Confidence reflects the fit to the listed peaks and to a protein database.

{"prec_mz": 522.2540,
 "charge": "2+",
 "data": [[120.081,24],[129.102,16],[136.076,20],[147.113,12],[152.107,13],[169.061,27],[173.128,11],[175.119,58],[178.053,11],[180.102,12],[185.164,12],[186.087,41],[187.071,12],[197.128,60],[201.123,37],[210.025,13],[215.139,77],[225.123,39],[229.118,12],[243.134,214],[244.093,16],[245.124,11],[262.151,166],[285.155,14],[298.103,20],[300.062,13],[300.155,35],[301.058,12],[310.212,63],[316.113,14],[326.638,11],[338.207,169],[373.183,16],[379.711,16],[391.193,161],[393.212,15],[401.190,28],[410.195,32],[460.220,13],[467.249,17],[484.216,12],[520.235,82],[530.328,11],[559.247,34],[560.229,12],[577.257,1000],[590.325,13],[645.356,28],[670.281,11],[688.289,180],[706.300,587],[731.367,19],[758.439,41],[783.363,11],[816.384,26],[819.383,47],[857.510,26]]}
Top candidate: (-17.03)-QLLEGEESR 99%
PTMs: cyclisation to pyroglutamate on the N-terminus
Chemical formula: C43H70N12O18
Error: +0.3 ppm
Matched intensity: 85%
Bond coverage: 7 of 8
Residues the ladder does not order: Q1-L2
Fragment ions: 169.06 int(EG-H2O), 175.12 y1, 187.07 int(EG), 197.13 a2, 215.14 int(LE-CO), 225.12 b2, 243.13 int(LE), 245.12 y2-NH3, 262.15 y2, 298.10 int(EGE-H2O), 300.16 int(LEG), 310.21 a3, 316.11 int(EGE), 338.21 b3, 373.18 y3-H2O, 391.19 y3, 401.19 y7-H2O++, 410.20 y7++, 467.25 b4, 520.24 y4, 559.25 y5-H2O, 560.23 y5-NH3, 577.26 y5, 688.29 y6-H2O, 706.30 y6, 819.38 y7

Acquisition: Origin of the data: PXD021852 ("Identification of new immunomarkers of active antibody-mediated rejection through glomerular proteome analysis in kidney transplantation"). Taxonomy: Homo sapiens. Experimental condition: material: laser-microdissected glomeruli from FFPE kidney allograft biopsy. Enzymatic digestion was performed using trypsin. Instrument of acquisition: Orbitrap Fusion Lumos.